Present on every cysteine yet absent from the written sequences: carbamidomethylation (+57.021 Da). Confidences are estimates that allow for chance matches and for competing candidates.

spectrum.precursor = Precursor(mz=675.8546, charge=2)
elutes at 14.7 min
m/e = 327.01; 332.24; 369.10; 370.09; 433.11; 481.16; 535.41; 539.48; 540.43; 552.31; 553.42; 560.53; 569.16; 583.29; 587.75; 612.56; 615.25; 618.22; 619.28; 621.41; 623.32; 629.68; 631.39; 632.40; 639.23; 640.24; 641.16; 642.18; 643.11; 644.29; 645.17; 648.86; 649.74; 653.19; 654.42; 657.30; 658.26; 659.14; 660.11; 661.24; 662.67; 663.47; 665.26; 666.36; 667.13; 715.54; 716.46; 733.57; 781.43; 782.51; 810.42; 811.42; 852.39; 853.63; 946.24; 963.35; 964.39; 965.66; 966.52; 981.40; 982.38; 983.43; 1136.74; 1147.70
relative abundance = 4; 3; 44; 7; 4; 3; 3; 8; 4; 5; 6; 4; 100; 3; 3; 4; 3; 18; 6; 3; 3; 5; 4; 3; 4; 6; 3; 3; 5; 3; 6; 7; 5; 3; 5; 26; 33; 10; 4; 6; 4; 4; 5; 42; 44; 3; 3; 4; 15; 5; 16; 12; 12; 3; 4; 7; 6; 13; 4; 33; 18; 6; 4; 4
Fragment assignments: y4 = 332.24 | y5 = 433.11 | y7 = 618.22 | y8 = 781.43 | y9 = 852.39 | y10 = 965.66 | b7 = 733.57 | b4-NH3 = 369.10 | b5-H2O = 481.16 | b6-H2O = 552.31 | b6-NH3 = 553.42 | precursor-H2O^2 = 667.13 | b4-NH3 M+1 = 370.09 | y7 M+1 = 619.28 | y8 M+1 = 782.51 | y10 M+1 = 966.52
Best match: NATVLAYGQTGAGK
Match probability: 0.99
Chemical formula: C58H95N17O20 | Monoisotopic mass: 1349.6939 Da | Precursor mass error: +0.5 ppm | Backbone bonds with an ion: 6 of 13 | Measured neutral mass: 1349.695 Da | Order not fixed by the main ion series: N1-V4, G8-Q9, G11-K14

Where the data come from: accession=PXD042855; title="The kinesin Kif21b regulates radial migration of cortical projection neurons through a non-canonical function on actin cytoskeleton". The sample originates from Mus musculus. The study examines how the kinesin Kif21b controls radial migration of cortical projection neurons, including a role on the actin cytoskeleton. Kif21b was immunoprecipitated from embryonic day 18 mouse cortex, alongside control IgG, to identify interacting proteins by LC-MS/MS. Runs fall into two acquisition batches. The sample: material: brain cortex; time: embryonic day 18. Peptides were produced with trypsin as the protease. Instrument and fragmentation method: Orbitrap Exploris 480, CID. Fragment tolerance: 0.5 m/z.